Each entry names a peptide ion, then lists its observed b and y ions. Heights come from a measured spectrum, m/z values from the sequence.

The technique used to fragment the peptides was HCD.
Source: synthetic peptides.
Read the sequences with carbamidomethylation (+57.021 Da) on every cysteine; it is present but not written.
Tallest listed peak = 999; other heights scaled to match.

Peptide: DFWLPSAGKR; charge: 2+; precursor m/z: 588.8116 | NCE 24
914.52(90) = y8
817.39(3) = b7
728.44(216) = y7
659.32(3) = b5
615.36(999) = y6
562.27(121) = b4
531.30(57) = y9(2+)
518.30(21) = y5
457.76(160) = y8(2+)
449.18(470) = b3
431.27(7) = y4
364.72(23) = y7(2+)
360.24(7) = y3
308.18(34) = y6(2+)
263.10(55) = b2
175.12(15) = y1

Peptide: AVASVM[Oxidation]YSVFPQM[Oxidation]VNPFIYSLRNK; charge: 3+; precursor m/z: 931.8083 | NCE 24
1722.90(56) = y14
1350.75(33) = y11
1312.16(208) = y22(2+)
1276.64(182) = y21(2+)
1251.68(87) = y10
1233.12(131) = y20(2+)
1183.59(568) = y19(2+)
1137.64(186) = y9
1110.07(562) = y18(2+)
1071.52(102) = b10
1040.59(23) = y8
1028.54(584) = y17(2+)
985.02(257) = y16(2+)
935.49(709) = y15(2+)
924.45(43) = b9
893.52(57) = y7
861.95(999) = y14(2+)
825.38(47) = b8
813.43(31) = y13(2+)
780.44(173) = y6
749.40(28) = y12(2+)
738.35(99) = b7
675.88(24) = y11(2+)
626.35(78) = y10(2+)
617.37(100) = y5
575.29(122) = b6
569.32(170) = y9(2+)
428.25(104) = b5
417.26(27) = y3
329.18(234) = b4
242.15(211) = b3
171.11(381) = b2
147.11(14) = y1

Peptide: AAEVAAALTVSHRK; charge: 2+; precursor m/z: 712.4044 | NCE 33
1281.73(47) = y12
1152.68(171) = y11
1053.62(999) = y10
982.58(880) = y9
911.54(735) = y8
840.51(599) = y7
727.42(607) = y6
676.89(60) = y13(2+)
641.37(130) = y12(2+)
626.37(198) = y5
584.30(183) = b7
576.85(141) = y11(2+)
527.31(389) = y10(2+)
527.30(389) = y4
513.27(193) = b6
491.79(113) = y9(2+)
456.27(61) = y8(2+)
442.23(258) = b5
440.27(64) = y3
371.19(356) = b4
303.21(71) = y2
272.12(855) = b3
147.11(121) = y1
143.08(521) = b2

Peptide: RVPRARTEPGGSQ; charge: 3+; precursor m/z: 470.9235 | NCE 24
902.43(81) = y9
632.85(248) = b12(2+)
589.33(229) = b11(2+)
560.82(119) = b10(2+)
483.78(985) = b8(2+)
445.20(999) = y5
368.74(97) = b6(2+)
255.17(72) = b4(2+)
234.11(231) = y2
147.08(663) = y1

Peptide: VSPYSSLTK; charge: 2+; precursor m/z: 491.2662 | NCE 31
882.46(64) = y8
795.42(435) = y7
698.37(232) = y6
535.31(190) = y5
448.28(24) = y4
441.73(87) = y8(2+)
398.22(999) = y7(2+)
361.24(10) = y3
248.16(30) = y2
187.11(146) = b2
147.11(86) = y1

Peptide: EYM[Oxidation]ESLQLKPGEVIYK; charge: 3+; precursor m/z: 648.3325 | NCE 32
1174.68(29) = y10
1046.62(92) = y9
933.54(186) = y8
907.47(12) = y15(2+)
825.94(248) = y14(2+)
817.41(22) = b14(2+)
805.45(999) = y7
752.42(525) = y13(2+)
708.39(66) = y6
687.90(449) = y12(2+)
651.37(11) = y5
644.39(183) = y11(2+)
587.85(83) = y10(2+)
523.82(24) = y9(2+)
522.33(63) = y4
467.27(94) = y8(2+)
440.15(38) = b3
423.26(92) = y3
403.23(195) = y7(2+)
310.18(308) = y2
293.11(54) = b2
147.11(210) = y1

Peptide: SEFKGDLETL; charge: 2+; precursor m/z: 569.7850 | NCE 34
1007.47(46) = b9
922.49(98) = y8
906.42(260) = b8
777.38(257) = b7
775.42(23) = y7
664.29(306) = b6
549.27(65) = b5
526.27(12) = y9(2+)
504.24(32) = b9(2+)
492.25(34) = b4
453.71(12) = b8(2+)
389.19(8) = b7(2+)
364.15(93) = b3
362.19(13) = y3
332.65(14) = b6(2+)
233.15(999) = y2
217.08(462) = b2
132.10(606) = y1

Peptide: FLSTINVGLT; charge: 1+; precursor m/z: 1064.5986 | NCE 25
945.54(369) = b9
917.53(80) = y9
832.46(308) = b8
804.45(96) = y8
775.43(999) = b7
717.41(28) = y7
676.37(288) = b6
616.37(130) = y6
562.32(235) = b5
503.28(339) = y5
449.24(150) = b4
389.24(51) = y4
348.19(39) = b3
290.17(46) = y3
261.16(65) = b2

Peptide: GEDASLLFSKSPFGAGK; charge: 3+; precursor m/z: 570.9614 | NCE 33
1138.63(180) = y11
1025.54(543) = y10
878.47(418) = y9
791.44(314) = y8
762.91(787) = y15(2+)
705.39(398) = y14(2+)
669.87(451) = y13(2+)
663.35(449) = y7
626.36(291) = y12(2+)
576.31(479) = y6
569.82(289) = y11(2+)
513.27(225) = y10(2+)
332.19(216) = y4
302.10(387) = b3
275.17(107) = y3
240.13(152) = y5(2+)
204.13(216) = y2
187.07(999) = b2
147.11(615) = y1

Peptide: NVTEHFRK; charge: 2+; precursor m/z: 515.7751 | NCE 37
916.50(27) = y7
817.43(999) = y6
716.38(256) = y5
587.34(408) = y4
581.27(11) = b5
458.75(58) = y7(2+)
450.28(183) = y3
442.72(9) = b7(2+)
409.22(228) = y6(2+)
358.70(31) = y5(2+)
315.17(37) = b3
303.21(67) = y2
294.17(152) = y4(2+)
214.12(210) = b2
147.11(88) = y1

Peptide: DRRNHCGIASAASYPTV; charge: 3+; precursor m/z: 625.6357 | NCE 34
879.41(33) = b16(2+)
780.36(853) = b14(2+)
698.83(999) = b13(2+)
655.31(388) = b12(2+)
619.79(280) = b11(2+)
584.28(104) = b10(2+)
542.28(34) = b4
540.76(76) = b9(2+)
505.24(32) = b8(2+)
479.25(49) = y4
316.19(845) = y3
219.13(233) = y2
118.09(113) = y1
110.07(240) = H immonium

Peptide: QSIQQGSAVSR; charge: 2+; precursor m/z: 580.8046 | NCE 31
1032.54(94) = y10
945.51(308) = y9
832.43(609) = y8
704.37(789) = y7
576.31(999) = y6
519.29(130) = y5
516.78(22) = y10(2+)
473.26(72) = y9(2+)
457.24(86) = b4
432.26(147) = y4
416.72(144) = y8(2+)
361.22(129) = y3
329.18(320) = b3
262.15(211) = y2
216.10(286) = b2
175.12(107) = y1

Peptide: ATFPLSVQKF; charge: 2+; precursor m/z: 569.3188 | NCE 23
1066.59(8) = y9
972.55(18) = b9
965.55(202) = y8
844.46(54) = b8
818.48(999) = y7
721.42(53) = y6
716.40(21) = b7
617.33(21) = b6
608.34(92) = y5
533.80(28) = y9(2+)
530.30(24) = b5
521.31(32) = y4
486.78(20) = b9(2+)
483.28(818) = y8(2+)
422.24(43) = y3
417.21(26) = b4
409.74(395) = y7(2+)
361.22(3) = y6(2+)
320.16(42) = b3
294.18(114) = y2
173.09(125) = b2
166.09(44) = y1